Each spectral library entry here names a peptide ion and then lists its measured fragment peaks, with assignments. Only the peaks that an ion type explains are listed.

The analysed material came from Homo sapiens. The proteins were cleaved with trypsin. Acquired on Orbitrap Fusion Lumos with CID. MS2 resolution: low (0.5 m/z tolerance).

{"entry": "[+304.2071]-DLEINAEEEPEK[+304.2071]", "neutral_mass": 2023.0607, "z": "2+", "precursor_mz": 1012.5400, "peaks": [[420.27, 22, "b1"], [451.36, 23, "y1"], [533.32, 8, "b2"], [634.40, 5, "a3"], [662.39, 32, "b3"], [663.32, 4, "b3 13C"], [677.39, 97, "y3"], [678.41, 17, "y3 13C"], [747.34, 3, "a4"], [775.41, 29, "b4"], [776.50, 4, "b4 13C"], [788.44, 13, "y4-H2O"], [806.43, 17, "y4"], [807.41, 4, "y4 13C"], [889.50, 20, "b5"], [890.43, 5, "b5 13C"], [917.49, 7, "y5-H2O"], [935.49, 22, "y5"], [936.49, 5, "y5 13C"], [960.52, 20, "b6"], [961.51, 5, "b6 13C"], [1003.49, 13, "p-H2O++"], [1046.50, 4, "y6-H2O"], [1064.53, 16, "y6"], [1065.51, 4, "y6 13C"], [1089.54, 28, "b7"], [1090.50, 8, "b7 13C"], [1135.54, 17, "y7"], [1136.56, 4, "y7 13C"], [1218.62, 32, "b8"], [1219.60, 10, "b8 13C"], [1232.55, 4, "y8-NH3"], [1249.62, 32, "y8"], [1250.62, 9, "y8 13C"], [1319.67, 4, "a9"], [1330.69, 5, "b9-NH3"], [1347.61, 100, "b9"], [1348.60, 33, "b9 13C"], [1362.68, 23, "y9"], [1363.64, 9, "y9 13C"], [1491.73, 8, "y10"], [1573.71, 15, "b11"], [1574.74, 7, "b11 13C"], [1604.78, 21, "y11"], [1605.75, 8, "y11 13C"]]}
P(correct): 99%

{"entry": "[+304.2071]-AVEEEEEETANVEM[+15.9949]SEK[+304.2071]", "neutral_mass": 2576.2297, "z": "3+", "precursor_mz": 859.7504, "peaks": [[451.24, 22, "y1"], [578.88, 17, "y7++"], [580.36, 16, "y2"], [649.41, 7, "y3-H2O"], [667.31, 29, "y3"], [668.23, 7, "y3 13C"], [676.11, 17, "b9++"], [702.66, 42, "b10-H2O++"], [711.32, 11, "b10++"], [796.48, 7, "y4-H2O"], [814.42, 17, "y4"], [818.13, 100, "b12++"], [925.39, 7, "y5-H2O"], [943.46, 47, "y5"], [944.43, 16, "y5 13C"], [956.22, 18, "b14++"], [1042.49, 9, "y6"], [1156.59, 22, "y7"], [1421.64, 8, "b10"]]}
P(correct): 99%

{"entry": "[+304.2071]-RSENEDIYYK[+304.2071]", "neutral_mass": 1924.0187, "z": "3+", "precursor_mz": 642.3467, "peaks": [[451.35, 24, "y1"], [460.64, 8, "b5++"], [518.39, 100, "b6++"], [575.00, 35, "b7++"], [614.36, 23, "y2"], [615.41, 12, "y2 13C"], [636.68, 29, "p-H2O+++"], [656.63, 22, "b8++"], [660.30, 6, "b3-NH3"], [738.05, 12, "b9++"], [777.37, 18, "y3"], [890.41, 29, "y4"], [891.52, 11, "y4 13C"]]}
P(correct): 99%